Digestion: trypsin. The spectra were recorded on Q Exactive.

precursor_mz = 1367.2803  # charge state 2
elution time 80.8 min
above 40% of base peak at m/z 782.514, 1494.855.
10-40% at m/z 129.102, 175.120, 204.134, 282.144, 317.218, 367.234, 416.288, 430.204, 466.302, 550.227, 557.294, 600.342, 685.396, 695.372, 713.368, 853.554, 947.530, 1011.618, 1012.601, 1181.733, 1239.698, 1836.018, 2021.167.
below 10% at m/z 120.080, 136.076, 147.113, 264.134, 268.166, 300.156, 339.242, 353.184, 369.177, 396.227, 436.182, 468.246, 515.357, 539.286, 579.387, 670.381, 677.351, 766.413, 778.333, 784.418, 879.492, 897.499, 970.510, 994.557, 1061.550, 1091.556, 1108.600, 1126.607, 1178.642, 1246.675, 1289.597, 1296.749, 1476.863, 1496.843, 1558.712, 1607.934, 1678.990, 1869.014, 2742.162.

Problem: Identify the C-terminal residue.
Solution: The residue is lysine (K).

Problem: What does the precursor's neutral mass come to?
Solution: Subtract 1.00728 from the m/z and multiply the result by 2: 2732.546 Da.

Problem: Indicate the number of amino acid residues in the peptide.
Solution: Number of residues: 30.

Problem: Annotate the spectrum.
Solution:
147.113 y1
204.134 y2
317.218 y3
416.288 y4
515.357 y5
782.514 y8
853.554 y9
1011.618 y11
1181.733 y13
1296.749 y14
1494.855 y16
1607.934 y17
1678.990 y18
2021.167 y22
784.418 b9
897.499 b10
1126.607 b13
1239.698 b14
1476.863 y16-H2O
695.372 b8-H2O
766.413 b9-H2O
879.492 b10-H2O
1108.600 b13-H2O
129.102 a2
268.166 internal-VAP
282.144 internal-PTT-H2O
300.156 internal-PTT
367.234 internal-PGLV
466.302 internal-PGLVV
557.294 internal-PTTSVA
579.387 internal-PGLVVI

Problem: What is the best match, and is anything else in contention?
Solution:
1. GVAPTTSVALGTALPTDGIGTAPGLVVIGK (confident, 99%)

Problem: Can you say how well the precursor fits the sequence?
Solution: theoretical_mz=1367.2735; error=+5.0 ppm.